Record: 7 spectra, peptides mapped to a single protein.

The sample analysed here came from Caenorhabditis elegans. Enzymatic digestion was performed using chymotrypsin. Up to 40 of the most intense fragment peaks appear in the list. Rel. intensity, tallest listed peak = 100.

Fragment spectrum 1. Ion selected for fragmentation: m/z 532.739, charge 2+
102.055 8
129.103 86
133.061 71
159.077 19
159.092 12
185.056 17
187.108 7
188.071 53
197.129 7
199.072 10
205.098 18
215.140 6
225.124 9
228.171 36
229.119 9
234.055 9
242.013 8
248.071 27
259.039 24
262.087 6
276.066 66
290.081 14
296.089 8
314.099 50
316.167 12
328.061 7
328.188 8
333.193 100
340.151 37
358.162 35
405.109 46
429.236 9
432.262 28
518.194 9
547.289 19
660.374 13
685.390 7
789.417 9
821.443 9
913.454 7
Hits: {"DC[Carbamidomethyl]EIDVKW": "99%"}
Ion assignments: immonium E at 102.055 | immonium W at 159.092 | y1 at 205.098 | a2 at 248.071 | b2 at 276.066 | y2-NH3 at 316.167 | int IDV at 328.188 | y2 at 333.193 | int EID-H2O at 340.151 | int EID at 358.162 | b3 at 405.109 | y3 at 432.262 | b4 at 518.194 | y4 at 547.289 | y5 at 660.374 | y6 at 789.417

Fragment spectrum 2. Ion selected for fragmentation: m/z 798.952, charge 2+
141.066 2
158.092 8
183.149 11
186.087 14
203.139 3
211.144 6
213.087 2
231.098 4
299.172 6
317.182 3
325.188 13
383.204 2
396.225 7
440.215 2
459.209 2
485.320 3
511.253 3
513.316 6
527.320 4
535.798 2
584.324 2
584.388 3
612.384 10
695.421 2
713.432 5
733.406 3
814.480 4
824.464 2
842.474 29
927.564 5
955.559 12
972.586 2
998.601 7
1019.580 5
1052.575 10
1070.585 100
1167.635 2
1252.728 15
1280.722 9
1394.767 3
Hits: {"GSRVIVTEIDPINAL": "99%"}
Ion assignments: int NA-CO at 158.092 | int PI-CO at 183.149 | int NA at 186.087 | y2 at 203.139 | int PI at 211.144 | int DP at 213.087 | int TE at 231.098 | y3-H2O at 299.172 | y3 at 317.182 | int PIN at 325.188 | b4-NH3 at 383.204 | int PINA at 396.225 | int DPIN at 440.215 | int TEID at 459.209 | a5 at 485.320 | b5 at 513.316 | y5 at 527.320 | b10²⁺ at 535.798 | b11²⁺ at 584.324 | a6 at 584.388 | b6 at 612.384 | b7-H2O at 695.421 | b7 at 713.432 | b14²⁺ at 733.406 | a8 at 814.480 | b8-H2O at 824.464 | b8 at 842.474 | a9 at 927.564 | b9 at 955.559 | b10-H2O at 1052.575 | b10 at 1070.585 | b11 at 1167.635 | a12 at 1252.728 | b12 at 1280.722 | b13 at 1394.767

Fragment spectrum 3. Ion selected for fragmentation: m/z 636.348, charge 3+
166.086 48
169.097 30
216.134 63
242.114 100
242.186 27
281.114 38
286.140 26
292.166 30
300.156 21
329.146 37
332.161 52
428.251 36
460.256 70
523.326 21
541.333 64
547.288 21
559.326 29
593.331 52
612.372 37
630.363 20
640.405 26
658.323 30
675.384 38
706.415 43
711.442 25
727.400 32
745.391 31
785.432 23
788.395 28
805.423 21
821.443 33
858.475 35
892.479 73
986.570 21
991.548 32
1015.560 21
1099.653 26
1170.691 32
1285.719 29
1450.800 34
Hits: {"[Acetyl]-AQSKPAYKVADIKLADF": "99%"}
Ion assignments: y1 at 166.086 | b2 at 242.114 | y2 at 281.114 | int VAD at 286.140 | int ADI at 300.156 | b3 at 329.146 | int PAY at 332.161 | int ADIK at 428.251 | int KPAY at 460.256 | int PAYKV at 559.326 | y5 at 593.331 | int PAYKVA at 630.363 | y6 at 706.415 | b7 at 788.395 | y7 at 821.443 | y8 at 892.479 | y9 at 991.548 | b9 at 1015.560 | y13 at 1450.800

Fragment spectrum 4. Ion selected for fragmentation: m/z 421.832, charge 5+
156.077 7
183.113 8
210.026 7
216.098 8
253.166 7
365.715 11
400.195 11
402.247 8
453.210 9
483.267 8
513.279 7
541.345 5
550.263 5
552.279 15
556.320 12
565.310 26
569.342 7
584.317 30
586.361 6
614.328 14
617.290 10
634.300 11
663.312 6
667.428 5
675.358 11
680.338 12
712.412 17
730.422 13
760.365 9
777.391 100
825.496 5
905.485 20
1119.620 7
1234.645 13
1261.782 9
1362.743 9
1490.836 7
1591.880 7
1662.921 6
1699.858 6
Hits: {"LNTNATKKDTIKPQVDRY": "99%"}
Ion assignments: int NT at 216.098 | y3 at 453.210 | y4 at 552.279 | y5-NH3 at 663.312 | y5 at 680.338 | y6-NH3 at 760.365 | y6 at 777.391 | y7 at 905.485 | y9 at 1119.620 | y10 at 1234.645 | y11 at 1362.743 | y12 at 1490.836 | y13 at 1591.880 | y14 at 1662.921

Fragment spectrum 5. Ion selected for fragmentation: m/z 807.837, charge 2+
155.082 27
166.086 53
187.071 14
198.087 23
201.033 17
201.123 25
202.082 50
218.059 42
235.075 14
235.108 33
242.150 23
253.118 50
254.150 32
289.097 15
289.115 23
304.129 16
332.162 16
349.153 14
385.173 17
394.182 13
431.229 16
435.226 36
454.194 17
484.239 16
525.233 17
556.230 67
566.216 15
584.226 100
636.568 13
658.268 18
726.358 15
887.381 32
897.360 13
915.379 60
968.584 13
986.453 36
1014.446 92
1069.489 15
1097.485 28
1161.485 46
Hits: {"GC[Carbamidomethyl]ATGHPSFVM[Oxidation]SNSF": "99%"}
Ion assignments: y1 at 166.086 | int SN at 202.082 | b2 at 218.059 | int M[Oxidation]S at 235.075 | y2-H2O at 235.108 | y2 at 253.118 | b3 at 289.097 | int SNS at 289.115 | int PSF at 332.162 | y3-H2O at 349.153 | int FVM[Oxidation] at 394.182 | int PSFV at 431.229 | y4 at 454.194 | a6 at 556.230 | b6-H2O at 566.216 | b6 at 584.226 | a9 at 887.381 | b9-H2O at 897.360 | b9 at 915.379 | a10 at 986.453 | b10 at 1014.446 | b11-CH4SO at 1097.485 | b11 at 1161.485

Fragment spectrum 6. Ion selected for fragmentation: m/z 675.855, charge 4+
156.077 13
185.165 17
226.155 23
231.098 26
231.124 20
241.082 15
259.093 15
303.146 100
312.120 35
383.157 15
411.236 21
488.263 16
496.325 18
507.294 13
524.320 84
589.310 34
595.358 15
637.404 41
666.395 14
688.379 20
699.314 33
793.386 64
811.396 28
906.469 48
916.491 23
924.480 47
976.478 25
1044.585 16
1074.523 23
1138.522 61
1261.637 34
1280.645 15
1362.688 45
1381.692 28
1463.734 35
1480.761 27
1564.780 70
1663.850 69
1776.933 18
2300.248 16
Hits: {"EEAAPKANIIVTTTGC[Carbamidomethyl]KDIVTGKHF": "99%"}
Ion assignments: int PK at 226.155 | a2 at 231.098 | b2-H2O at 241.082 | b2 at 259.093 | y2 at 303.146 | b3-H2O at 312.120 | b4-H2O at 383.157 | int PKAN at 411.236 | y4 at 488.263 | int PKANI at 524.320 | y5 at 589.310 | int PKANII at 637.404 | y6 at 688.379 | b8-H2O at 793.386 | b8 at 811.396 | b9-H2O at 906.469 | y8 at 916.491 | b9 at 924.480 | y9 at 1044.585 | y11 at 1261.637 | y12 at 1362.688 | y13 at 1463.734 | y14 at 1564.780 | y15 at 1663.850 | y16 at 1776.933 | y21 at 2300.248

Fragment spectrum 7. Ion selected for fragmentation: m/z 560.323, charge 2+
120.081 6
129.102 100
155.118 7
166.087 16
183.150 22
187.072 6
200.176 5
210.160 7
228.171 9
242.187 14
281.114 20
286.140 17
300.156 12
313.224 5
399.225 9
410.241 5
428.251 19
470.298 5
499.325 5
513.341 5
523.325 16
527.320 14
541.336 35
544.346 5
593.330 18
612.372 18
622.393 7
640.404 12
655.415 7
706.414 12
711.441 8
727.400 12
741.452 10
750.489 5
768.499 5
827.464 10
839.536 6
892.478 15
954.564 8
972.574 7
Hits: {"KVADIKLADF": "99%"}
Ion assignments: immonium F at 120.081 | y1 at 166.087 | a2 at 200.176 | b2-H2O at 210.160 | b2 at 228.171 | y2 at 281.114 | int VAD at 286.140 | int ADI at 300.156 | int KLA at 313.224 | int VADI at 399.225 | int ADIK at 428.251 | int DIKL at 470.298 | a5 at 499.325 | b5 at 527.320 | y5 at 593.330 | b6 at 655.415 | y6 at 706.414 | b7-H2O at 750.489 | b7 at 768.499 | b8 at 839.536 | y8 at 892.478 | b9 at 954.564

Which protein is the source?
Adenosylhomocysteinase (ahcy-1, P27604).

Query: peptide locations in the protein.
AQSKPAYKVADIKLADF (2-18), KVADIKLADF (9-18), GSRVIVTEIDPINAL (238-252), EEAAPKANIIVTTTGCKDIVTGKHF (265-289), DCEIDVKW (305-312), LNTNATKKDTIKPQVDRY (313-330), GCATGHPSFVMSNSF (350-364).

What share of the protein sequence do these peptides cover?
covered=98; length=437 residues; coverage=22%